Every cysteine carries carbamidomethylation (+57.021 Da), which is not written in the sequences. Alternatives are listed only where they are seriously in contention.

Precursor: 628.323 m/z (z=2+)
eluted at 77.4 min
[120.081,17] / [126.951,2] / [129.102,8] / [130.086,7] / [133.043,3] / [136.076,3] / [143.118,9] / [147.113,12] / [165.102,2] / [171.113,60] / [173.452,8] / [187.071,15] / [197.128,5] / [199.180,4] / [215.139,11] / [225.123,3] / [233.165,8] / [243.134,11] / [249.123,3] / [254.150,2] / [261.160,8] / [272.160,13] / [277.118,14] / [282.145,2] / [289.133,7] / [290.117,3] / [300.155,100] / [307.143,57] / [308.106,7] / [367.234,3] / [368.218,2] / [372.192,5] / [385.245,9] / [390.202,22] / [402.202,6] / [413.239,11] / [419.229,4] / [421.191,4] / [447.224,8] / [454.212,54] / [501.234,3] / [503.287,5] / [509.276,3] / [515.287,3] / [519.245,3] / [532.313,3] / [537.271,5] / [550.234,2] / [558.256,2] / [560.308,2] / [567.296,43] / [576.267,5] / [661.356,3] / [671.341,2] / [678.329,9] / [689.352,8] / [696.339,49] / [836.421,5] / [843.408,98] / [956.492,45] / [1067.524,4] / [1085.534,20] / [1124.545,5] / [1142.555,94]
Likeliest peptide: IGELFELFCK
Match confidence: 0.99
Mods: only the fixed ones
Formula: C59H90N12O16S
Calculated monoisotopic mass: 1254.6318 Da
Share of listed intensity explained: 93%
Bonds covered: 9 of 9
From protein: Uncharacterized protein (SMUL_3239, A0AA86AP31)
Location: 50-59
Precursor neutral mass: 1254.631 Da
Peak identities:
ion	m/z
b3	300.16
y6	843.41
y9	1142.56
b2	171.11
y2	307.14
y3	454.21
y5	696.34
y7	956.49
y4	567.30
int. ELF	390.20
y8	1085.53
F immonium	120.08
int. GE	187.07
int. FE	277.12
a3	272.16
y1	147.11
int. EL-CO	215.14
int. EL	243.13
b4	413.24
a2	143.12
a4	385.25
y5-H2O	678.33
y1-H2O	129.10
int. LF	261.16
int. GELF	447.22
int. LF-CO	233.17
b6	689.35
int. FC	308.11
y2-H2O	289.13
y1-NH3	130.09
y9-H2O	1124.55
int. ELF-H2O	372.19
int. LFEL	503.29
int. FELF	537.27
int. LFC	421.19
y8-H2O	1067.52
C(cam) immonium	133.04
a6	661.36
a5	532.31
int. EL-H2O	225.12
y2-NH3	290.12
int. ELFE	519.25
int. FE-CO	249.12
int. ELFC	550.23
b6-H2O	671.34
b5	560.31
b3-H2O	282.15

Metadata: The study covers Sulfurospirillum multivorans and Sulfurospirillum cavolei NBRC 109482. Experimental condition: material: cells; extract: crude extract, short SDS gel cleanup. Proteins were proteolysed with trypsin. The peptide ions were fragmented by HCD; the mass spectrometer was Orbitrap Fusion.